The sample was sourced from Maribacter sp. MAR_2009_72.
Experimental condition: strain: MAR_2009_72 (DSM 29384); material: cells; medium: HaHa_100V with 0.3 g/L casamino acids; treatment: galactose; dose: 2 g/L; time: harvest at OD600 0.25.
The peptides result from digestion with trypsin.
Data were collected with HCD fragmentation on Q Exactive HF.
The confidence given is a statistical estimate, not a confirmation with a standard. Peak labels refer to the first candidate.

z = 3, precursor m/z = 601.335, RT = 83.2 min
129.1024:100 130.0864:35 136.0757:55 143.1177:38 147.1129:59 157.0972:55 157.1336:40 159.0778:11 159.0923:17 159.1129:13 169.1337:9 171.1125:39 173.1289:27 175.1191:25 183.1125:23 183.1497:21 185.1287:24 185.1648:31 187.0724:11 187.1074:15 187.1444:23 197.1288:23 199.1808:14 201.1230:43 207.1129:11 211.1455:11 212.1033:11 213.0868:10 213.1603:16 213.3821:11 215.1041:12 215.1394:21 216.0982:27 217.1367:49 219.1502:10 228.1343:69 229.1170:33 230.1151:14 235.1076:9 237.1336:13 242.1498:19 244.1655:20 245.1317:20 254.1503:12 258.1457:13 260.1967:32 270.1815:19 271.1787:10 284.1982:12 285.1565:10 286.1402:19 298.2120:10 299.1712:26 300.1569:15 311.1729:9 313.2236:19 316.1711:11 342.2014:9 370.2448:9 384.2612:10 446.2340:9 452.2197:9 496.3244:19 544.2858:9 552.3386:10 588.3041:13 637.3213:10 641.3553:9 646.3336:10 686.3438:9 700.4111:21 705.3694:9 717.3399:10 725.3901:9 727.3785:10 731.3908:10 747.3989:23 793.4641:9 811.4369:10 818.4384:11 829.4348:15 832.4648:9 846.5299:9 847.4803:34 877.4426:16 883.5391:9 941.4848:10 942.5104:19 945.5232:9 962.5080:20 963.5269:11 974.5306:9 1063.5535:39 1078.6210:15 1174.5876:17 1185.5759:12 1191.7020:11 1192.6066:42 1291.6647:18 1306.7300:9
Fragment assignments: 147.1129 -> y1 | 260.1967 -> y2 | 496.3244 -> y4 | 700.4111 -> y6 | 847.4803 -> y7 | 962.5080 -> y8 | 1063.5535 -> y9 | 1192.6066 -> y10 | 1291.6647 -> y11 | 646.3336 -> y11²⁺ | 731.3908 -> y13²⁺ | 157.0972 -> b2 | 228.1343 -> b3 | 130.0864 -> y1-NH3 | 1174.5876 -> y10-H2O | 129.1024 -> a2 | 242.1498 -> internal GAI | 270.1815 -> internal GLV | 284.1982 -> internal IGL | 299.1712 -> internal GAIG | 342.2014 -> internal LVE
Suggested sequence: VGAIGLVETDFGFHVIK (0.99)
Elemental formula: C85H132N20O23; Calculated monoisotopic mass: 1800.9774 Da; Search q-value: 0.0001; Neutral mass: 1800.983 Da; Order not fixed by the main ion series: V1-G2, G5-L6, G12-F13, H14-V15